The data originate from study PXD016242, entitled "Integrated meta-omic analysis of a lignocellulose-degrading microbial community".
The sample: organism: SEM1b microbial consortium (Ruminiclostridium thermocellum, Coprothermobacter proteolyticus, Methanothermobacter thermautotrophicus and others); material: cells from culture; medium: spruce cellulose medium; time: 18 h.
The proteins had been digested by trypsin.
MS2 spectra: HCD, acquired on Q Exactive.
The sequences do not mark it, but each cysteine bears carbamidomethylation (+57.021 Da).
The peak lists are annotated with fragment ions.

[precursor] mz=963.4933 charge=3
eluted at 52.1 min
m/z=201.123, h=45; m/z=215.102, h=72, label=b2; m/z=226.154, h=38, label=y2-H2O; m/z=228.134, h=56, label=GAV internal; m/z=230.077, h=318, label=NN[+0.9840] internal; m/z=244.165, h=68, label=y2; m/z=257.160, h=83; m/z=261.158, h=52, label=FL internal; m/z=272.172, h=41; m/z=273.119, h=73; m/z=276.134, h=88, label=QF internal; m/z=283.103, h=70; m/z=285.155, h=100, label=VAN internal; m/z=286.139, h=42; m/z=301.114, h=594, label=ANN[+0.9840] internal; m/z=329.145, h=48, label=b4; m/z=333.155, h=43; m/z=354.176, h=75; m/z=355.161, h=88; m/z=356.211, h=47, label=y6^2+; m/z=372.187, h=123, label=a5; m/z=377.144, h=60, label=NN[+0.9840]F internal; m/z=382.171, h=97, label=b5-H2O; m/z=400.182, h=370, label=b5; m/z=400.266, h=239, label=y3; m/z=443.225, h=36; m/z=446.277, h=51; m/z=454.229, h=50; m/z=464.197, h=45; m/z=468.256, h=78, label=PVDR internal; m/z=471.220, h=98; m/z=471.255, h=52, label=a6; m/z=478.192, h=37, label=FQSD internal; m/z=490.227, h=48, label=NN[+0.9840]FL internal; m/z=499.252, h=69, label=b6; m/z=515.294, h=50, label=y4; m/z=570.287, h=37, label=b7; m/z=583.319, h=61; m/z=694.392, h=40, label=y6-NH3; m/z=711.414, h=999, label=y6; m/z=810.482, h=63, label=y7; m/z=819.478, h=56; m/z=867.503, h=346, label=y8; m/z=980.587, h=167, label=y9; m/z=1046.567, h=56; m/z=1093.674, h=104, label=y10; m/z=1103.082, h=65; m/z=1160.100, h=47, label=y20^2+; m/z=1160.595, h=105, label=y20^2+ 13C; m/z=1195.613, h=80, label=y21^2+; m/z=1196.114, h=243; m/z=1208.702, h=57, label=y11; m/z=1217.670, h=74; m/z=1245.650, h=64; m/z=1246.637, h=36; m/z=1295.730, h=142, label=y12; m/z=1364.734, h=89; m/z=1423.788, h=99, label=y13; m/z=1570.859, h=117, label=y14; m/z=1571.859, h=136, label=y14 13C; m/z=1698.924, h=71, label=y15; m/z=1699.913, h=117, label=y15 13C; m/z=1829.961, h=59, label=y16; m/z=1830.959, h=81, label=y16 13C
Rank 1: VDGGAVANN[+0.9840]FLMQFQSDILGVPVDRPK
Assignment confidence: tentative
Alternatives: VDGGAVANNFLMQ[+0.9840]FQSDILGVPVDRPK (doubtful); VDGGAVAN[+0.9840]NFLMQFQSDILGVPVDRPK (doubtful)
Measured neutral mass: 2887.458 Da